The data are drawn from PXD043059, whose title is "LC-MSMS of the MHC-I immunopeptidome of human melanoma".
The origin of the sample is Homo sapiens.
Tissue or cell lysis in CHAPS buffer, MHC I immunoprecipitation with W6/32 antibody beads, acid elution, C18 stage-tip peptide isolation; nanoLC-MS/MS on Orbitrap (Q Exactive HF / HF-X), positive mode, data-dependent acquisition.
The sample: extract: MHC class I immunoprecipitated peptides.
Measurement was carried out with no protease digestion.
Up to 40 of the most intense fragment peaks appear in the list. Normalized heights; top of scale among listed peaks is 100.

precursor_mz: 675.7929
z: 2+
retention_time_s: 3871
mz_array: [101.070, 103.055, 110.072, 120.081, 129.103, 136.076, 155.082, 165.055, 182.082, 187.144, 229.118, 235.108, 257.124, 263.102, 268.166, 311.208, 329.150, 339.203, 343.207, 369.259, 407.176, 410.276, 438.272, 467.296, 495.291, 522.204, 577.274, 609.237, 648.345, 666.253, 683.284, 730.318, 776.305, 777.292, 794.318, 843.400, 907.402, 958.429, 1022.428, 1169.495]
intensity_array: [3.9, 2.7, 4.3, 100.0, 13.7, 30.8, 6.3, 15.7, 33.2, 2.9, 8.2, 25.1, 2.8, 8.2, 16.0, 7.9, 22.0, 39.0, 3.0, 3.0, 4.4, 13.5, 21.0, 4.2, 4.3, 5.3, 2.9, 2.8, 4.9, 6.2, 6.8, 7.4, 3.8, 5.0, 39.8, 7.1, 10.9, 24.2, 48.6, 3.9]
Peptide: KMM(+15.99)DSGQIDFY - 50%; alternatively KM(+15.99)MDSGQIDFY - 45%
Taxon: Homo sapiens; Observed mass: 1349.571 Da
Fragment assignments (best match):
101.070	imm. Q
120.081	imm. F
136.076	imm. Y
182.082	y1
229.118	internal ID
235.108	internal DF-CO
263.102	internal DF
329.150	y2
407.176	b3
522.204	b4
609.237	b5
666.253	b6
730.318	b7-CH4SO
776.305	b7-H2O
777.292	b7-NH3
794.318	b7
843.400	b8-CH4SO
907.402	b8
958.429	b9-CH4SO
1022.428	b9
1169.495	b10